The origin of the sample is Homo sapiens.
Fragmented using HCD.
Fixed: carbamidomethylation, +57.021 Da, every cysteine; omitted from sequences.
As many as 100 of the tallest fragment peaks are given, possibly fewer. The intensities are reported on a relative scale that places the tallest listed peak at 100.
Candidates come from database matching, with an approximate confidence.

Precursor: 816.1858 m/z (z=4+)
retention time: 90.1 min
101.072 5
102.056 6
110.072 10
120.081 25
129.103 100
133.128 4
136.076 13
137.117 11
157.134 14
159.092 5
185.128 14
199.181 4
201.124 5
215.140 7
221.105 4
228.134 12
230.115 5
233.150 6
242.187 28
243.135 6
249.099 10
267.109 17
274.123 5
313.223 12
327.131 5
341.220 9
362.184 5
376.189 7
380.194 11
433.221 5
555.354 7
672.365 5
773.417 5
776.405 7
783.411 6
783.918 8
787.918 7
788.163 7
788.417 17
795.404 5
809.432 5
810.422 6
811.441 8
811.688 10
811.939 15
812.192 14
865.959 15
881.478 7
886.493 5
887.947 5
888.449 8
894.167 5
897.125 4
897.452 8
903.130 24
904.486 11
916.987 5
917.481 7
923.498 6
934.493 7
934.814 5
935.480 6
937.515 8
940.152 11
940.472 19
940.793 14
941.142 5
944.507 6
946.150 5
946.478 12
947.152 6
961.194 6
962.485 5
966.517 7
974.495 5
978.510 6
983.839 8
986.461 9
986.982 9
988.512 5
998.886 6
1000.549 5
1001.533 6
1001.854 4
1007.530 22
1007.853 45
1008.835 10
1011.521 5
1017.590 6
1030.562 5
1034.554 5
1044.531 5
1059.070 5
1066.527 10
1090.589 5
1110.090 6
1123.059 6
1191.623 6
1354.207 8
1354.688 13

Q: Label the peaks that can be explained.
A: 233.150 (y2), 776.405 (y7), 1017.590 (y9), 916.987 (y16++), 966.517 (y17++), 1030.562 (y18++), 1059.070 (y19++), 1354.207 (y24++), 903.130 (y24+++), 946.150 (y25+++), 983.839 (y26+++), 1007.530 (y27+++), 787.918 (y28++++), 242.187 (b2), 313.223 (b3), 555.354 (b5), 881.478 (b8), 1044.531 (b9), 887.947 (b16++), 1066.527 (b19++), 1123.059 (b20++), 215.140 (y2-H2O), 380.194 (y7-NH3++), 886.493 (y8-H2O), 935.480 (b17-H2O++), 811.688 (precursor-H2O++++), 811.939 (precursor-NH3++++), 327.131 (internal PND), 101.072 (immonium Q), 102.056 (immonium E), 136.076 (immonium Y), 788.163 (y28++++ 13C), 788.417 (y28++++ 13C2), 812.192 (precursor-NH3++++ 13C), 888.449 (b16++ 13C), 917.481 (y16++ 13C), 946.478 (y25+++ 13C)

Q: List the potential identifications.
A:
  LKAIEPNDYTGKVSEEIEDIIKKGETQTL - 99%